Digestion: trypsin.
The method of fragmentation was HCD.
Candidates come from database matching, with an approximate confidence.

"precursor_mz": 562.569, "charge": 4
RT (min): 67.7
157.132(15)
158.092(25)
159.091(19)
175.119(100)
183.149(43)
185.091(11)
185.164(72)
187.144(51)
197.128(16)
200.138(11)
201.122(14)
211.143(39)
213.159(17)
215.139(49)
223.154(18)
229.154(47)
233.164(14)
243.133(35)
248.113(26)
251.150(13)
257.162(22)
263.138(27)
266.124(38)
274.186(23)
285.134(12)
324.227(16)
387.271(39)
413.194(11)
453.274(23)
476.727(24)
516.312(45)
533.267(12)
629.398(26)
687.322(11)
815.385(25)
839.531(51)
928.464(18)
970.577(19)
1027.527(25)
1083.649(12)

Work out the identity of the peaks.
158.09 [y1-NH3], 175.12 [y1], 183.15 [internal PL-CO], 185.09 [internal SP], 185.16 [a2], 211.14 [internal PL], 213.16 [b2], 215.14 [internal LE-CO], 223.15 [internal HL-CO], 243.13 [internal LE], 251.15 [internal HL], 257.16 [y2-NH3], 266.12 [internal GAH], 274.19 [y2], 285.13 [internal HF], 324.23 [internal PLL], 387.27 [y3], 413.19 [internal GAHF], 516.31 [y4], 629.40 [y5], 839.53 [y7], 970.58 [y8], 1027.53 [b10], 1083.65 [y9]

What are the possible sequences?
- IVGAHFFSPAHLMPLLEIVR [good]

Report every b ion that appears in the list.
b2 and b10.

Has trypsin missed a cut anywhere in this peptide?
No.

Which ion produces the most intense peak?
The signal at m/z 175.119 is annotated y1: the last residue (R), charge 1+.

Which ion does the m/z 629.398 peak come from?
The annotation at m/z 629.398 is y5, which stands for the last 5 residues (LEIVR), charge 1+.